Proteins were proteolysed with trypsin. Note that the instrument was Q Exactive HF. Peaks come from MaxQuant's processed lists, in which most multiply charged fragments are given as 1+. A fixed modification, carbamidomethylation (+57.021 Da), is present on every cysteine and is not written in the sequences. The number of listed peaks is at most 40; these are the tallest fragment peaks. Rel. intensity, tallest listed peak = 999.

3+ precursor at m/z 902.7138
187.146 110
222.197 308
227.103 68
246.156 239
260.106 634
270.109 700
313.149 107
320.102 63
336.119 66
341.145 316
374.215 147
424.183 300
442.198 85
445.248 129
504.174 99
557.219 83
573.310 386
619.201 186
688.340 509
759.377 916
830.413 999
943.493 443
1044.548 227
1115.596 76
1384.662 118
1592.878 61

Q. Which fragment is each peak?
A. 246.156: y_2, 374.215: y_3, 445.248: y_4, 573.310: y_5, 688.340: y_6, 759.377: y_7, 830.413: y_8, 943.493: y_9, 1044.548: y_10, 1115.596: y_11, 1384.662: y_14, 260.106: b_2, 504.174: b_4, 619.201: b_5, 227.103: int(PE), 270.109: int(PGD), 341.145: int(PEN), 557.219: int(PENTD)

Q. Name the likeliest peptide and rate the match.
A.
* MQEDDPENTDM(ox)PGDATLAADQAQAR [98%]

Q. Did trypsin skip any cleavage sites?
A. Count: 0.

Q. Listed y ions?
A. y2, y3, y4, y5, y6, y7, y8, y9, y10, y11 and y14.

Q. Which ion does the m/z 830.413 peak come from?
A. At m/z 830.413 the ion is y_8, which denotes the last 8 residues (AADQAQAR), charge 1+.

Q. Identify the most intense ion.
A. m/z 830.413 = y_8; the last 8 residues (AADQAQAR), charge 1+.